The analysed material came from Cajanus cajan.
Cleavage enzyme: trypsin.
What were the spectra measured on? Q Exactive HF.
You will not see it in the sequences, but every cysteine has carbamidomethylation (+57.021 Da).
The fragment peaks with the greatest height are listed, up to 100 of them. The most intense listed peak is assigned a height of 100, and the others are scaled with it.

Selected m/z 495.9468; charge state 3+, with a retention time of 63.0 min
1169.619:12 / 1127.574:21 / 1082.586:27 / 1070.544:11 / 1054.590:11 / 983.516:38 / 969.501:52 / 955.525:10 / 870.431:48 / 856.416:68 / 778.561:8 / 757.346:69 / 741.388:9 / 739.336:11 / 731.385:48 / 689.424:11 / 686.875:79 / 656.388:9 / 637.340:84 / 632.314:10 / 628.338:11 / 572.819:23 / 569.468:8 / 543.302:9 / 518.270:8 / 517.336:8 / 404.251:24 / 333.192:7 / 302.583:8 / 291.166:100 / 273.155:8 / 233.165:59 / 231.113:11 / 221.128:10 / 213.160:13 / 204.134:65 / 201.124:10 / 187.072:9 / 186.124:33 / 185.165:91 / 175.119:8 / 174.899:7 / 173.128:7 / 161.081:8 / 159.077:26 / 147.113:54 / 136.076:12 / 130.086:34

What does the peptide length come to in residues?
13 amino acid residues.

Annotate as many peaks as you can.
{"y1": 147.113, "y2": 204.134, "y3": 291.166, "y4": 404.251, "y5": 517.336, "y10++": 572.819, "y11++": 637.340, "y12++": 686.875, "b2": 213.160, "b8": 969.501, "b9": 1082.586, "y1-NH3": 130.086, "y2-H2O": 186.124, "y3-H2O": 273.155, "y11-H2O++": 628.338, "a2": 185.165, "a9": 1054.590, "internal LS-CO": 173.128, "internal LS": 201.124}

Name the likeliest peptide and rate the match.
#1 IVENLREDILSGK 99%

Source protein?
Cell division protein ftsY isogeny (KK1_021300, A0A151UCJ2), residues 122 to 134.

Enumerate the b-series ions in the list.
b2, b8 and b9.

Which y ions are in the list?
y1, y2, y3, y4, y5, y10, y11 and y12.

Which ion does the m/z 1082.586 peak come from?
For m/z 1082.586, the assignment is b9: the first 9 residues (IVENLREDI), charge 1+.